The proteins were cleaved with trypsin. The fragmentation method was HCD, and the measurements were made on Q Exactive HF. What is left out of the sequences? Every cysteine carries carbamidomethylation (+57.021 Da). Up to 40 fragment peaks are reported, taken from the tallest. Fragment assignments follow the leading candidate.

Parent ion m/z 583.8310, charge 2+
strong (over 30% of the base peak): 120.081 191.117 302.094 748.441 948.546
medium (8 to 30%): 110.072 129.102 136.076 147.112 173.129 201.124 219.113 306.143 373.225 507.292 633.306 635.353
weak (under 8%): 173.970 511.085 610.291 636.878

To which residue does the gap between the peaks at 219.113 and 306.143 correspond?
Spacing 87.030 -> serine (S), residue mass 87.032.

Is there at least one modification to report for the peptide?
No, none to report.

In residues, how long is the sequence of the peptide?
10 amino acid residues.

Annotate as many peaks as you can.
y1: 147.112
y4: 507.292
y5: 635.353
y6: 748.441
y8: 948.546
b2: 219.113
b3: 306.143
y1-18: 129.102
a2: 191.117
SI-28 internal: 173.129
SI internal: 201.124
immonium F: 120.081

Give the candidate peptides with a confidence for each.
AFSIIQNVFK, 0.99

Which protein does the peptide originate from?
Histidine--tRNA ligase, cytoplasmic (At3g02760, F4IYF8), residues 466 to 475 (other genes whose proteins hold it: 3).

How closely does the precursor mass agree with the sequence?
Calculation gives m/z 583.8320, hence an error of -1.8 ppm.